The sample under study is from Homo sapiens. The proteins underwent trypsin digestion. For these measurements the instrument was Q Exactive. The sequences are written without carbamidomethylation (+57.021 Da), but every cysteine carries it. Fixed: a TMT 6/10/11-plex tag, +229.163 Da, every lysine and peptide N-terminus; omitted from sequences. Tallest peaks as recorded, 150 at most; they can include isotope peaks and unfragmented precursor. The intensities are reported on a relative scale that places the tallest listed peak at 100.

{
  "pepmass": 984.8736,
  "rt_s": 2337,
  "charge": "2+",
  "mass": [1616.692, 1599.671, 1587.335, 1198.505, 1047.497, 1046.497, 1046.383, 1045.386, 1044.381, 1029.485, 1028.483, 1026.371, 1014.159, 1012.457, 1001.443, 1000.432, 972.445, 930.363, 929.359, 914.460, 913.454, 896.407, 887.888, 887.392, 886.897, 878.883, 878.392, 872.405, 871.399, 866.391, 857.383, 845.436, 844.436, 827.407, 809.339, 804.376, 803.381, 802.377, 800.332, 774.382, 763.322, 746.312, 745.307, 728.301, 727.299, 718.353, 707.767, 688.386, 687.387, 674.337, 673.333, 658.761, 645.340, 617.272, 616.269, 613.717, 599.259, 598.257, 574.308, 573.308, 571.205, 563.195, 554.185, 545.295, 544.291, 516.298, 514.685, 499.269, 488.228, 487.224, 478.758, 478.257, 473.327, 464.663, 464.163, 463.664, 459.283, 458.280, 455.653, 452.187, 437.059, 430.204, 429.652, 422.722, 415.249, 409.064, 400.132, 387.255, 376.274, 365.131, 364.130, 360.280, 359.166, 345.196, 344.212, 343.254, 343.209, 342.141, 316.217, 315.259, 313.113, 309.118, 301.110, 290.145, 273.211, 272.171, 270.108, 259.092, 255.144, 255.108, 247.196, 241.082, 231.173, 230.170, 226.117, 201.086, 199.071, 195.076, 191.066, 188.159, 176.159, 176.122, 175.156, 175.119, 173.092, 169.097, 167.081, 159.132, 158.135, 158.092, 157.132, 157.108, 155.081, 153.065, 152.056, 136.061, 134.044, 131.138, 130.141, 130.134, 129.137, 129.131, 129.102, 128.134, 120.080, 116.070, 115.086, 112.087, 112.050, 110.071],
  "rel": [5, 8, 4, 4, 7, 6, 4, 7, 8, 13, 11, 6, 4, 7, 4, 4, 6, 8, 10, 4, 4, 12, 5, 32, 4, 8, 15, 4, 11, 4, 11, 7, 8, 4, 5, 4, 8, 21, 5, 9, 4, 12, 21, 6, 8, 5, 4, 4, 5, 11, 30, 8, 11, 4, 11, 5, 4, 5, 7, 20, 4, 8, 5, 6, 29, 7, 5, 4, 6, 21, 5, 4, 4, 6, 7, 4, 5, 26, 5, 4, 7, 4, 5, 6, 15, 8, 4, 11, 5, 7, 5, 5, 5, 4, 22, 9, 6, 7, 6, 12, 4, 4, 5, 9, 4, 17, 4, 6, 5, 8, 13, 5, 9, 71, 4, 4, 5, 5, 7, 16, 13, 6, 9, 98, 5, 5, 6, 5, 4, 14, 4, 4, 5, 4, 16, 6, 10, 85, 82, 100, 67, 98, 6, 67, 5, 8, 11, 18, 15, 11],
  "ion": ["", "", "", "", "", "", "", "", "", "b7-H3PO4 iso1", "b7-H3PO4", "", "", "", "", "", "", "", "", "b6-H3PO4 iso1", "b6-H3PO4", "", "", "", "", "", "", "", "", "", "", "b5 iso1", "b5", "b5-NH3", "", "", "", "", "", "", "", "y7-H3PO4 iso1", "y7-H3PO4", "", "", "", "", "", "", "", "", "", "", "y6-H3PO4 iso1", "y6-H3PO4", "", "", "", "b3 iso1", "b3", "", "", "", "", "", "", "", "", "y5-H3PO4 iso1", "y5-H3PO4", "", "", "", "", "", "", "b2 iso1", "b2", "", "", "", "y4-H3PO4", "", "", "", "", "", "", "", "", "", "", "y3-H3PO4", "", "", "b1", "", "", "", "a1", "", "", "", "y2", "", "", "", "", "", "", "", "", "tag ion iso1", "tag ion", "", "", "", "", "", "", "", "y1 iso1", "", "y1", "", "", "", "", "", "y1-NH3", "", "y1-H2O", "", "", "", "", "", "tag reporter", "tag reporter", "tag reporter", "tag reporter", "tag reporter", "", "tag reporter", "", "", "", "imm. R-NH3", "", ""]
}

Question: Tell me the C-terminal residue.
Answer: Arginine, written R.

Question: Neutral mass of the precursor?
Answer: 1967.733 Da = 2 × (m/z − 1.00728).

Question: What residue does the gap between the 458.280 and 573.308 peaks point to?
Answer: The residue mass of aspartate (D) is 115.027, which matches the gap of 115.028.

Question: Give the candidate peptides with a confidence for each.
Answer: IDDRDS(+79.97)DEEGAS(+79.97)DR [very high]